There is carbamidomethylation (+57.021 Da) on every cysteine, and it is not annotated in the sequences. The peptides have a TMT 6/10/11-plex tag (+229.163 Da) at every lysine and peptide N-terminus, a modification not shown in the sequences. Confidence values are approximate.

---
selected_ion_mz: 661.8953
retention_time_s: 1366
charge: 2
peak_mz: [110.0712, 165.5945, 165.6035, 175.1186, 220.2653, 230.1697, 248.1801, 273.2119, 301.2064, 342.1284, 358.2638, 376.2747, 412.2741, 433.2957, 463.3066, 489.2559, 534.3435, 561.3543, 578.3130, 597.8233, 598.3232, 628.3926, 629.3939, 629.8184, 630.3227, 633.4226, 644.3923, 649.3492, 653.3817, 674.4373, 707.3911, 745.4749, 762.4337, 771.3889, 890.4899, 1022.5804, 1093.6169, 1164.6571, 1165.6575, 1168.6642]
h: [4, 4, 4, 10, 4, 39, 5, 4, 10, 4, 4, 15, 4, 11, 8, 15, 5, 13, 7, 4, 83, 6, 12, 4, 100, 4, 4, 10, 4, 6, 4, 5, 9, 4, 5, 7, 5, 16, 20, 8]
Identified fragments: [(376.2747, "y1"), (433.2957, "y2"), (561.3543, "y3"), (674.4373, "y4"), (745.4749, "y5"), (1022.5804, "y8"), (301.2064, "b1"), (578.3130, "b4"), (649.3492, "b5"), (762.4337, "b6"), (890.4899, "b7"), (358.2638, "y1-H2O"), (273.2119, "a1"), (653.3817, "precursor-NH3++"), (230.1697, "tag ion")]
Ranked matches:
- AGGYAIQGK, probability 99%
Mods: only the fixed ones
Theoretical neutral mass: 1321.7760 Da
Precursor error: +0.1 ppm
Matched intensity: 31%
Bond coverage: 6 of 8
Taxon: Oceanidesulfovibrio marinus

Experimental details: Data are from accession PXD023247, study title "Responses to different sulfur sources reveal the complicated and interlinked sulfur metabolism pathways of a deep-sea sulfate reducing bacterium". Biological source: Oceanidesulfovibrio marinus. Recorded for this sample: run type: fraction series; strain: CS1; material: cells. enzyme=trypsin. How were the spectra acquired? On Q Exactive Plus, using HCD.